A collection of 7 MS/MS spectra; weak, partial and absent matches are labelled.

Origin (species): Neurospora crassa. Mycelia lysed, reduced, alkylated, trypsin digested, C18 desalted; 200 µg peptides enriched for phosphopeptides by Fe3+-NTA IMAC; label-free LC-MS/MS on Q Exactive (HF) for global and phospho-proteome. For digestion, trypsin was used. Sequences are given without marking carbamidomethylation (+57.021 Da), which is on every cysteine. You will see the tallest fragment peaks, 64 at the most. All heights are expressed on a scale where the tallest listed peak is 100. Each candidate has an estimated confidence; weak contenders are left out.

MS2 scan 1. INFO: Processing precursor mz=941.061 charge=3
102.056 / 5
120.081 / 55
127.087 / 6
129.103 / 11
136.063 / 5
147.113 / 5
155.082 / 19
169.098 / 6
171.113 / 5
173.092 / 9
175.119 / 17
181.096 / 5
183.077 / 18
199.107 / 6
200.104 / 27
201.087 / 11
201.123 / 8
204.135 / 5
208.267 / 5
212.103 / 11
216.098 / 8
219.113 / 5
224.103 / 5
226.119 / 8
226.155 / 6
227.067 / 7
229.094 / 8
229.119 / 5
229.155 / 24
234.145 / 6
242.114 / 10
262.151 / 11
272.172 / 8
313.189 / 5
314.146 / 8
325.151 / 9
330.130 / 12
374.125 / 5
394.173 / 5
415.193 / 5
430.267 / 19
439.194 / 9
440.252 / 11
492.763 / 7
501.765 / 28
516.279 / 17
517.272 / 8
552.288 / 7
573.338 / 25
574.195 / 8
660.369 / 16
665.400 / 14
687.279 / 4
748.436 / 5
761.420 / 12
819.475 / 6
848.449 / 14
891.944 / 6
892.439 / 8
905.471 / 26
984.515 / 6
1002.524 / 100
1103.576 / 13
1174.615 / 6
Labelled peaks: 175.12: y1, 262.15: y2, 573.34: y5, 660.37: y6, 761.42: y7, 848.45: y8, 905.47: y9, 1002.52: y10, 501.77: y10++, 1103.58: y11, 552.29: y11++, 1174.62: y12, 200.10: b2, 314.15: b3, 415.19: b4, 984.52: y10-H2O, 492.76: y10-H2O++, 183.08: b2-NH3, 127.09: internal PG-CO, 155.08: internal PG, 171.11: internal TP-CO, 173.09: internal AT, 181.10: internal TP-H2O, 199.11: internal TP, 201.12: internal LS, 216.10: internal NT, 219.11: internal FA, 224.10: internal PGS-H2O, 242.11: internal PGS, 120.08: immonium F
First choice: AQNTGTS[Phospho]TGS[Phospho]FGSGSFATPGSTSPTLSR, 0.10; or AQNTGTS[Phospho]TGSFGSGS[Phospho]FATPGSTSPTLSR, 0.10; or AQNTGTS[Phospho]TGSFGS[Phospho]GSFATPGSTSPTLSR, 0.05; or AQNTGT[Phospho]S[Phospho]TGSFGSGSFATPGSTSPTLSR, 0.05
Precursor neutral mass: 2820.161 Da

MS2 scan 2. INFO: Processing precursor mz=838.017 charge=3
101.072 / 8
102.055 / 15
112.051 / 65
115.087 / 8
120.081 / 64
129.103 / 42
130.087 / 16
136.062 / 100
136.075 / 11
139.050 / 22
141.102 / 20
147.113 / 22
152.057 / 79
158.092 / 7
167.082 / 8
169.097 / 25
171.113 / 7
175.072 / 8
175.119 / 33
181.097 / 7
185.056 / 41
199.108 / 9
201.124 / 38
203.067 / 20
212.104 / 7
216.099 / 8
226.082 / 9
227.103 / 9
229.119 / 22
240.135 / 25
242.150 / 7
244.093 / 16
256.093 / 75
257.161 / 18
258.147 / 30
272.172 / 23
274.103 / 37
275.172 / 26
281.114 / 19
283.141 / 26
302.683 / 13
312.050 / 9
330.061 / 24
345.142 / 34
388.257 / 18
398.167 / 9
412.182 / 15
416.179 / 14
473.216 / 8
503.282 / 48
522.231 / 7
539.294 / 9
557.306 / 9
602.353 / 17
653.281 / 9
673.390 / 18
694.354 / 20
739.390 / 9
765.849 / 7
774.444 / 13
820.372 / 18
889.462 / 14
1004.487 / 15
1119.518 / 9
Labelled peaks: 147.11: y1, 275.17: y2, 388.26: y3, 503.28: y4, 602.35: y5, 673.39: y6, 774.44: y7, 889.46: y8, 1004.49: y9, 1119.52: y10, 765.85: y14++, 203.07: b2, 274.10: b3, 345.14: b4, 416.18: b5, 129.10: y1-H2O, 130.09: y1-NH3, 257.16: y2-H2O, 258.15: y2-NH3, 185.06: b2-H2O, 256.09: b3-H2O, 398.17: b5-H2O, 175.07: a2, 283.14: internal PAN, 412.18: internal PANE, 101.07: immonium Q, 102.06: immonium E
First choice: DSAAASNS[Phospho]PTPANEDDDTAVDIQK, 0.65; or DSAAASNSPT[Phospho]PANEDDDTAVDIQK, 0.30
Protein's organism: Neurospora crassa
Precursor neutral mass: 2511.029 Da

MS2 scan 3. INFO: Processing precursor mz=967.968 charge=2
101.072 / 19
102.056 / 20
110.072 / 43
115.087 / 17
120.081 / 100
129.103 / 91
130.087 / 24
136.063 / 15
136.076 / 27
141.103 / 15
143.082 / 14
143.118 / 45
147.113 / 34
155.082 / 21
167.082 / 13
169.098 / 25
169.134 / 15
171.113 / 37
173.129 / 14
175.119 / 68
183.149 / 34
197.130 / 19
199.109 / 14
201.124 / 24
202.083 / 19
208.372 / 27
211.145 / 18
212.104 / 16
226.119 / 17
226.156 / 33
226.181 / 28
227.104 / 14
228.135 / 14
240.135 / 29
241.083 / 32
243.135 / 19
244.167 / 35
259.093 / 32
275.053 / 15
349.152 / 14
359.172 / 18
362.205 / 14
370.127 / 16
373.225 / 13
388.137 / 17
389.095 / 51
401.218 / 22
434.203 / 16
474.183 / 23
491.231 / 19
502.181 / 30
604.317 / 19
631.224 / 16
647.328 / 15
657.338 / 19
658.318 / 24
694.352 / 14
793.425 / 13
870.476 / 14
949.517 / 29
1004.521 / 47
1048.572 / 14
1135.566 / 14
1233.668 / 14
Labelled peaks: 147.11: y1, 244.17: y2, 491.23: y4, 604.32: y5, 1004.52: y9, 1135.57: y10, 171.11: b2, 129.10: y1-H2O, 130.09: y1-NH3, 226.16: y2-H2O, 143.12: a2, 370.13: internal EEE-H2O, 388.14: internal EEE, 401.22: internal PGFV, 102.06: immonium E, 120.08: immonium F
First choice: GIEEEEIMPGFVLCSPK, 0.90
Theoretical neutral mass: 1933.9165 Da
Protein's organism: Neurospora crassa
Precursor neutral mass: 1933.921 Da

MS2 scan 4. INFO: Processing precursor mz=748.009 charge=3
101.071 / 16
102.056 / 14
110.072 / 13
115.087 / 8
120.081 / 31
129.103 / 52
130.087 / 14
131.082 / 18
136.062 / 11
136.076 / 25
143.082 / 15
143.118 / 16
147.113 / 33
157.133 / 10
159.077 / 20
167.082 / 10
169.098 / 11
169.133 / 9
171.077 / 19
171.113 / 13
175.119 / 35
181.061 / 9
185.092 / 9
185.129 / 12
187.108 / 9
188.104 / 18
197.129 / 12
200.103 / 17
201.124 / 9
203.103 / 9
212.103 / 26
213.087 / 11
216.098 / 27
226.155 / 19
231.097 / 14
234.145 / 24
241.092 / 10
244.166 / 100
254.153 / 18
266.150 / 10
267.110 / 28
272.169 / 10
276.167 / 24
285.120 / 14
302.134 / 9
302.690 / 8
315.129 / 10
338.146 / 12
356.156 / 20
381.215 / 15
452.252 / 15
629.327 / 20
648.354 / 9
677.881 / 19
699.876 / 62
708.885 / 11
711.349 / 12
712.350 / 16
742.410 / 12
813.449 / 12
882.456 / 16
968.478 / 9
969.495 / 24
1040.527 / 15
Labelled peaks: 147.11: y1, 244.17: y2, 629.33: y6, 742.41: y7, 813.45: y8, 159.08: b2, 129.10: y1-H2O, 130.09: y1-NH3, 226.16: y2-H2O, 131.08: a2, 101.07: immonium Q, 102.06: immonium E
First choice: SASTESSAEVGLT[Phospho]EALAQADPK, 0.35; or SASTES[Phospho]SAEVGLTEALAQADPK, 0.15; or SAS[Phospho]TESSAEVGLTEALAQADPK, 0.15; or SAST[Phospho]ESSAEVGLTEALAQADPK, 0.10
Precursor neutral mass: 2241.005 Da

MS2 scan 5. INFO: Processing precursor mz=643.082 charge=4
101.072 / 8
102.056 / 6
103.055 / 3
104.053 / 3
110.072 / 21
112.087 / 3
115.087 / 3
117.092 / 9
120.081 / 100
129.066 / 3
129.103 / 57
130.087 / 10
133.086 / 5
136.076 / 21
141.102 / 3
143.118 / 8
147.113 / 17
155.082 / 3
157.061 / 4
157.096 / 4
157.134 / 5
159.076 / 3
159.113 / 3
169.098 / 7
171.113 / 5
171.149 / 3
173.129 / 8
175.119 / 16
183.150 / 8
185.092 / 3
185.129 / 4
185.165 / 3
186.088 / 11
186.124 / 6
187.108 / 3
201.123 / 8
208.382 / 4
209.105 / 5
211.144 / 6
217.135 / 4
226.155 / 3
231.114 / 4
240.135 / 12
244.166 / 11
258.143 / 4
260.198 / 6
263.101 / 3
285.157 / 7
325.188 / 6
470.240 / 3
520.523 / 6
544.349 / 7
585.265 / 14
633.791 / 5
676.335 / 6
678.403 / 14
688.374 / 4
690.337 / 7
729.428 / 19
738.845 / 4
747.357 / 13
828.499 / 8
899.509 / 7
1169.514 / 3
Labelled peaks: 147.11: y1, 260.20: y2, 244.17: y4++, 544.35: y5, 729.43: y7, 828.50: y8, 1169.51: b10, 585.27: b10++, 633.79: b11++, 690.34: b12++, 747.36: b13++, 129.10: y1-H2O, 130.09: y1-NH3, 738.85: b13-NH3++, 157.10: internal VG, 159.08: internal AS, 173.13: internal TV-CO, 183.15: internal PL-CO, 186.09: internal GQ, 201.12: internal TV, 211.14: internal PL, 263.10: internal FD, 285.16: internal VGQ, 325.19: internal PLN, 101.07: immonium Q, 102.06: immonium E, 112.09: immonium R-NH3, 120.08: immonium F, 136.08: immonium Y
First choice: KFDASYDRGEPLNFTVGQGQVIK, 0.90
Theoretical neutral mass: 2568.2973 Da
Protein's organism: Neurospora crassa
Precursor neutral mass: 2568.299 Da

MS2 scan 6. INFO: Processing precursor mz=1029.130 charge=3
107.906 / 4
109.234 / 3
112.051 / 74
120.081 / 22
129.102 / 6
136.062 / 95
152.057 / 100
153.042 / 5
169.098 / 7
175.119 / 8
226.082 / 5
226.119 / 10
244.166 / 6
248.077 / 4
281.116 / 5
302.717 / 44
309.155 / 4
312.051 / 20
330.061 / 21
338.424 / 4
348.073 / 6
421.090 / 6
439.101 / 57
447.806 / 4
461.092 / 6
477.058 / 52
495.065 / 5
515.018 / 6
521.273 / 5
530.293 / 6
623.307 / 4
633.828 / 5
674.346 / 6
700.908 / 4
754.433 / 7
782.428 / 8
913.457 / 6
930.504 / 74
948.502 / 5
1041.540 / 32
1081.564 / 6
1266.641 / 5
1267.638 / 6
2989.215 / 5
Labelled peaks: -
First choice: no peptide assigned
Precursor neutral mass: 3084.368 Da

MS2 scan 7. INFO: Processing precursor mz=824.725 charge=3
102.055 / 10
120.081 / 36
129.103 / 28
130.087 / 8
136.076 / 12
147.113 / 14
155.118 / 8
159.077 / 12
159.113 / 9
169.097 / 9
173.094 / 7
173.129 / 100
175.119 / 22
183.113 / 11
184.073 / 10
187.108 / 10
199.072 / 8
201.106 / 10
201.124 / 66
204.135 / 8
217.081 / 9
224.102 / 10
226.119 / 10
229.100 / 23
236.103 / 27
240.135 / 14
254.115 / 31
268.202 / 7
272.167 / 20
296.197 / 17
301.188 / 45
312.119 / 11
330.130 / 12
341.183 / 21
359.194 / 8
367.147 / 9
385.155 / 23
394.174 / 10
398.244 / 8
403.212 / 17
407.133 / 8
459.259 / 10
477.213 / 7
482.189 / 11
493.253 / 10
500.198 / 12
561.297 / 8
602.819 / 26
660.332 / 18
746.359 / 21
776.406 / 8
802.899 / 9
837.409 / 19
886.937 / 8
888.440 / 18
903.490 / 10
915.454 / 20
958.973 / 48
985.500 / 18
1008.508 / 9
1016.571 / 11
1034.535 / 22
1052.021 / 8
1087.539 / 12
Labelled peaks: 175.12: y1, 776.41: y7, 602.82: y11++, 660.33: y12++, 746.36: y14++, 802.90: y15++, 201.12: b2, 359.19: b4, 837.41: y16-H3PO4++, 886.94: y17-H3PO4++, 915.45: y18-H3PO4++, 958.97: y19-H3PO4++, 1008.51: y20-H3PO4++, 1087.54: y22-H3PO4++, 183.11: b2-H2O, 341.18: b4-H2O, 1052.02: b22-H3PO4++, 173.13: a2, 159.08: internal AS, 159.11: internal SV-CO, 169.10: internal SV-H2O, 187.11: internal SV, 199.07: internal ES-H2O, 217.08: internal ES, 102.06: immonium E
First choice: SIASVSGVS[Phospho]IGDDSLVESSSSRPR, 0.99
Theoretical neutral mass: 2471.1541 Da
Protein's organism: Neurospora crassa
Precursor neutral mass: 2471.153 Da